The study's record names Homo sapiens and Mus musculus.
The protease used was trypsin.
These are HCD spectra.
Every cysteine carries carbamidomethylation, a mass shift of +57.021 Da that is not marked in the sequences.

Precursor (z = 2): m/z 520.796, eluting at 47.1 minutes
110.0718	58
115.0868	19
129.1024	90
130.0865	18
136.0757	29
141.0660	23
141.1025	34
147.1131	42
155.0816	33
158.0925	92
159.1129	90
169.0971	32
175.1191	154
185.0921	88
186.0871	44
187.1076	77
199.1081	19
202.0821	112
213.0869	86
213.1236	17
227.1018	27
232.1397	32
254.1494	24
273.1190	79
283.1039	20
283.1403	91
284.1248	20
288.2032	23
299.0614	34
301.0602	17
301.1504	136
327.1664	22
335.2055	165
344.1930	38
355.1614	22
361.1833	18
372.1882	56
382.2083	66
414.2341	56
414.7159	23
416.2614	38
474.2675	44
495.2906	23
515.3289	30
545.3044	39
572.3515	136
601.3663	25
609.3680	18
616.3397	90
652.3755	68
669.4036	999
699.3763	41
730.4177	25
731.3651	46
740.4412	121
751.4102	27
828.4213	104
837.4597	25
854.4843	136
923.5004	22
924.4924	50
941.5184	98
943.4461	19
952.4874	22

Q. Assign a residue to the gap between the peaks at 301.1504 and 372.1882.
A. Observed 71.0378, residue mass 71.0371, matched to alanine (A).

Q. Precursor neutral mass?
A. First m/z − 1.00728, then × 2: 1039.577 Da.

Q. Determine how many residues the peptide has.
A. 10 amino acid residues.

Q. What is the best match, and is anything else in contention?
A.
1. VSNAPGVQIR | 99%

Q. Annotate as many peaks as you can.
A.
- 155.0816: internal-PG
- 158.0925: y1-NH3+
- 159.1129: a2+
- 169.0971: b2-H2O+
- 175.1191: y1+
- 186.0871: internal-NA
- 187.1076: b2+
- 202.0821: internal-SN
- 254.1494: internal-PGV
- 273.1190: internal-SNA
- 283.1403: b3-H2O+
- 284.1248: b3-NH3+
- 288.2032: y2+
- 301.1504: b3+
- 335.2055: y6++
- 344.1930: a4+
- 355.1614: b4-NH3+
- 372.1882: b4+
- 382.2083: internal-PGVQ
- 416.2614: y3+
- 495.2906: internal-PGVQI
- 515.3289: y4+
- 572.3515: y5+
- 652.3755: y6-NH3+
- 669.4036: y6+
- 740.4412: y7+
- 837.4597: y8-NH3+
- 854.4843: y8+
- 923.5004: y9-H2O+
- 924.4924: y9-NH3+
- 941.5184: y9+

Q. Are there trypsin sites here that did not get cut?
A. None were missed.